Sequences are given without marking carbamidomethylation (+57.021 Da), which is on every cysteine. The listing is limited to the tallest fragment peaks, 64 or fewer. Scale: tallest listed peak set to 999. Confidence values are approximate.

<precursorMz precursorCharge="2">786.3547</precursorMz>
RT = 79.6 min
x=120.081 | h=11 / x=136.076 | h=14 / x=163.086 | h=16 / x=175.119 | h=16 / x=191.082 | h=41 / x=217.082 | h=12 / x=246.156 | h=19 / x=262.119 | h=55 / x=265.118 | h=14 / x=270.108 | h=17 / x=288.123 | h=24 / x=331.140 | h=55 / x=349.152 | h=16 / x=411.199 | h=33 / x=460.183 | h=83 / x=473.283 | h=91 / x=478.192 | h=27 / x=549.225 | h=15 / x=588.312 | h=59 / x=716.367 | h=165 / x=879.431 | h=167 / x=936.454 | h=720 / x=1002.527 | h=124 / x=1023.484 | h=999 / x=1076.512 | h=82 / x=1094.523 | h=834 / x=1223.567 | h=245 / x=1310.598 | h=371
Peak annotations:
| m/z | ion |
|---|---|
| 120.08 | immonium F |
| 136.08 | immonium Y |
| 163.09 | a1 |
| 175.12 | y1 |
| 191.08 | b1 |
| 217.08 | internal SE |
| 246.16 | y2 |
| 262.12 | b2 |
| 331.14 | b3-H2O |
| 349.15 | b3 |
| 460.18 | b4-H2O |
| 473.28 | y4 |
| 478.19 | b4 |
| 549.23 | b5 |
| 588.31 | y5 |
| 716.37 | y6 |
| 879.43 | y7 |
| 936.45 | y8 |
| 1023.48 | y9 |
| 1076.51 | y10-H2O |
| 1094.52 | y10 |
| 1223.57 | y11 |
| 1310.60 | y12 |
Potential peptides:
1. [Carbamyl]-FASEASGYQDNIAR, probability 0.85
Formula: C66H98N20O25 | Calculated mass: 1570.7012 Da | Precursor mass error: -4.0 ppm | Intensity explained: 95% | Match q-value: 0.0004 | Protein: Desmin (DES, P17661) | Protein's organism: Homo sapiens | Neutral mass: 1570.695 Da | Residues the ladder does not order: N11-I12

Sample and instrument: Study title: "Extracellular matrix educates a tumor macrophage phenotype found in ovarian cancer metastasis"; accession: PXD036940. Sample origin: Homo sapiens. Experimental condition: clinical group: ovarian cancer metastasis; extract: ECM enrichment, urea solubilization, trypsin digest. Proteolysis was carried out with trypsin. MS/MS acquired on Q Exactive.